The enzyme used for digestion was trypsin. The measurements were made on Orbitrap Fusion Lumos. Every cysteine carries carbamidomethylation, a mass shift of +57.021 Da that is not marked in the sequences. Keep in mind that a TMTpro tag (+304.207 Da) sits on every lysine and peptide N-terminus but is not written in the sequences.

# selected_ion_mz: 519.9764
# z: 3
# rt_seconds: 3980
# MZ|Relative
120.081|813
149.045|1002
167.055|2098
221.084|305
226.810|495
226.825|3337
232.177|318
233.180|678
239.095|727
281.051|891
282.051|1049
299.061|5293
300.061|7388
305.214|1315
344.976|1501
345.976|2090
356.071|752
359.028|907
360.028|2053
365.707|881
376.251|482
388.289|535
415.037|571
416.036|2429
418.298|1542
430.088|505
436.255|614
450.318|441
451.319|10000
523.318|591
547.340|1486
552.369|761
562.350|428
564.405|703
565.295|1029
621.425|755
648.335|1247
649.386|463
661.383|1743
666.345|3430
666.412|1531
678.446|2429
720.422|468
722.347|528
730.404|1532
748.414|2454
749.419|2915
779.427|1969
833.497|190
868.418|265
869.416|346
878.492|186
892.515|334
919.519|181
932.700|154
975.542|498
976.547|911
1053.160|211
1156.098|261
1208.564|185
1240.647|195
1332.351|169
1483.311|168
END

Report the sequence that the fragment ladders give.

Taking the precursor at m/z 519.9764 with its charge of 3+, we get a neutral mass of 1556.907 Da.

y series, C-terminal end first, starting from the mass of water plus a proton (19.018):
y1 451.319: +432.301 = K(+304.21)
y2 552.369: +101.050 = T
y3 666.412: +114.043 = N
MH+ minus the last y ion: 891.50 = a gap, not read here

The b series goes from the N-terminus, and its starting value is a proton (1.007):
b1 436.255: +435.248 = M with the terminal +304.21
b2 565.295: +129.040 = tentatively E
b3 666.345: +101.050 = T
b4 779.427: +113.082 = L/I
b5 892.515: +113.088 = L/I
Last b ion to whole peptide (MH+, less water): 647.39 = a gap, not read here

From these steps alone: M[129.040 Da]TLLNTK. Each L may be isoleucine.

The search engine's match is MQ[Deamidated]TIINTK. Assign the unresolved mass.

129.040 = Q[Deamidated] (calculated 129.043)
Its calculated mass is 1556.909 Da, and the precursor gives 1556.907.

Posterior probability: 99%
Matched peaks:
305.214,whole tag
436.255,b1
451.319,y1
552.369,y2
565.295,b2
648.335,b3-18
649.386,y3-17
666.345,b3
666.412,y3
779.427,b4
892.515,b5